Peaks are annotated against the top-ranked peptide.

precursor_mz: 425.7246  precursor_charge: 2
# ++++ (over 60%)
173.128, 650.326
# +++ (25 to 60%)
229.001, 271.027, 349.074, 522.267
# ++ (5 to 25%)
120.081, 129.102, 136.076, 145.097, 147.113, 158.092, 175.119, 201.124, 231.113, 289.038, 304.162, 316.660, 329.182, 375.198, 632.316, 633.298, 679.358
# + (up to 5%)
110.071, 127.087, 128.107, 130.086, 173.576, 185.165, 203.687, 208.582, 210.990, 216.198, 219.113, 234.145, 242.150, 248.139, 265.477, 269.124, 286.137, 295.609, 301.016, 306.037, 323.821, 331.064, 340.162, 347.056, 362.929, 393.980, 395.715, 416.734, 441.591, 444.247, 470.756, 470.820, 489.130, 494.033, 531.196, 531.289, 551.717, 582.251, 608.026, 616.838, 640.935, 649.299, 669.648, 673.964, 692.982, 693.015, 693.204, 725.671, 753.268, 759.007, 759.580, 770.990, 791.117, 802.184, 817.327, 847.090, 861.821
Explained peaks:
y1: 175.119
y2: 304.162
y3: 375.198
y4: 522.267
y5: 650.326
b2: 201.124
b3: 329.182
y1-17: 158.092
y5-18: 632.316
y5-17: 633.298
y5-18^2: 316.660
a2: 173.128
int. FA: 219.113
int. LQ: 242.150
imm. F: 120.081
Plausible peptides:
#1 SLQFAER	99%
Modifications: none; Elemental formula: C37H59N11O12; Calculated mass: 849.4345 Da; Cleavages seen: 5 of 6; Measured neutral mass: 849.435 Da

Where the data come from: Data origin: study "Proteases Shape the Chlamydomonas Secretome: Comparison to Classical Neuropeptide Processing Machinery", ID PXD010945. The biological material was derived from Chlamydomonas reinhardtii. Recorded for this sample: material: soluble secretome of mating gametes; extract: SDS-PAGE gel slice, tryptic digest. Proteins were cut into peptides with trypsin. Acquisition was done on Orbitrap Fusion.